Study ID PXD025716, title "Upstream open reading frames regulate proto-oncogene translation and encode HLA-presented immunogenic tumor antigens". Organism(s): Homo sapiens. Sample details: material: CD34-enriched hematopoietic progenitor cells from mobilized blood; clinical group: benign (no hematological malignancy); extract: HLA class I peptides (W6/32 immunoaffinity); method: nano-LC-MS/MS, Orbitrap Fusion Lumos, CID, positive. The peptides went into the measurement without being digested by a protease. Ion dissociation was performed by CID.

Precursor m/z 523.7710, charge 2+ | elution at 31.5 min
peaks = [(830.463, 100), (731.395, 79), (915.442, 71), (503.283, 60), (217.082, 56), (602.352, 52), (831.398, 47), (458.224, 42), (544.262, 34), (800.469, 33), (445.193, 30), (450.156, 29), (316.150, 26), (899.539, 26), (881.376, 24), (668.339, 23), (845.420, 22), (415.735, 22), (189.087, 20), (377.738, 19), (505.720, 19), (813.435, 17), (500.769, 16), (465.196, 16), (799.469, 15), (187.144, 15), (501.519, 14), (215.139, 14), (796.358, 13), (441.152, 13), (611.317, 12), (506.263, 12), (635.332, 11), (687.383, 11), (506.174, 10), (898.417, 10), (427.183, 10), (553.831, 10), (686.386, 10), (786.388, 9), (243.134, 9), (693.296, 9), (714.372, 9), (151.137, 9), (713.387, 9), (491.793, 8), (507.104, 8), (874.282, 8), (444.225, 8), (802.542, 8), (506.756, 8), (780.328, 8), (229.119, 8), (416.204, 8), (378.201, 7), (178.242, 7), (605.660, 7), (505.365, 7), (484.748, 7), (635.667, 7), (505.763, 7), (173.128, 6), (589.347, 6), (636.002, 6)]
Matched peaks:
* 503.283 = y_4
* 602.352 = y_5 +V
* 731.395 = y_6 +E
* 830.463 = y_7 +V
* 415.735 = y_7++
* 217.082 = b_2 +SE
* 316.150 = b_3 +V
* 445.193 = b_4 +E
* 544.262 = b_5 +V
* 915.442 = b_8 +KNE
* 458.224 = b_8++
* 243.134 = y_2-H2O
* 713.387 = y_6-H2O
* 714.372 = y_6-NH3
* 813.435 = y_7-NH3
* 427.183 = b_4-H2O
* 898.417 = b_8-NH3
* 189.087 = a_2
* 229.119 = internal EV
Best candidate: SEVEVKNEI - 99%
Formula: C44H75N11O18; Error: -1.6 ppm; Explained intensity: 53%; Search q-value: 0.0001; Protein match: Leucine-rich repeat flightless-interacting protein 1 (LRRFIP1, Q32MZ4); Position in protein: 300-308; Neutral mass: 1045.527 Da